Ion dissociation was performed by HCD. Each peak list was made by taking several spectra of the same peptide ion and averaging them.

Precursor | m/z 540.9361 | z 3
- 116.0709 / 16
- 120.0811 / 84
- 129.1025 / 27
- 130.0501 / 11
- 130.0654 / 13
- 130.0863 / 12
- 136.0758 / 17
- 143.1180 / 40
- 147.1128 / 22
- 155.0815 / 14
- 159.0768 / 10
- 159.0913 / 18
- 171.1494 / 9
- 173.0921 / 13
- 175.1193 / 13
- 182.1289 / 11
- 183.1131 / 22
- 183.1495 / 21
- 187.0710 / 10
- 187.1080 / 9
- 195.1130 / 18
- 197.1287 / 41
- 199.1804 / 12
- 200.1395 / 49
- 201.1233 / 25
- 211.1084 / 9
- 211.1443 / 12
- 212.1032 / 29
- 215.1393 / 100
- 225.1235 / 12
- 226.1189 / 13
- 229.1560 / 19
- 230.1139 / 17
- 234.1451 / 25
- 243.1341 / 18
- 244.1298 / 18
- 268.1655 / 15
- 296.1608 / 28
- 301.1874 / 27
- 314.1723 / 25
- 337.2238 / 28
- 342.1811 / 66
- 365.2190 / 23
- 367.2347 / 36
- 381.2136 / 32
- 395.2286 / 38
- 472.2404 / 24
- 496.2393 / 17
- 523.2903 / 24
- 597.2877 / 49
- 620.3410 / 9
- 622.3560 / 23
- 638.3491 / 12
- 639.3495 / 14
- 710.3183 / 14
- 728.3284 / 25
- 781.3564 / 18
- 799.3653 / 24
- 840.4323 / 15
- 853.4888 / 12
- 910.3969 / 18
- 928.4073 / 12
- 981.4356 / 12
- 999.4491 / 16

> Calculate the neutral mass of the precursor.
From (m/z − 1.00728) × 3 we get 1619.786 Da.

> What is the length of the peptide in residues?
Number of residues: 15.

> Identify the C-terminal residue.
The residue is lysine (K).

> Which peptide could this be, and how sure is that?
- E(pyro)LAVQVAEAMTDFSK, 0.99

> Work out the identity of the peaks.
120.0811 → imm F
129.1025 → y1-H2O
130.0863 → y1-NH3
147.1128 → y1
197.1287 → a2
225.1235 → b2
234.1451 → y2
268.1655 → a3
296.1608 → b3
367.2347 → a4
381.2136 → y3
395.2286 → b4
496.2393 → y4
523.2903 → b5
597.2877 → y5
622.3560 → b6
710.3183 → y6-H2O
728.3284 → y6
781.3564 → y7-H2O
799.3653 → y7
910.3969 → y8-H2O
928.4073 → y8
981.4356 → y9-H2O
999.4491 → y9

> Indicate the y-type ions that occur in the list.
y1, y2, y3, y4, y5, y6, y7, y8 and y9.

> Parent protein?
ATP-dependent RNA helicase DeaD (deaD, P0A9P6), residues 85 to 99.

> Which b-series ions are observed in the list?
b2, b3, b4, b5 and b6.

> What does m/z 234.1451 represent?
Peak m/z 234.1451 -> y2: the last 2 residues (SK), charge 1+.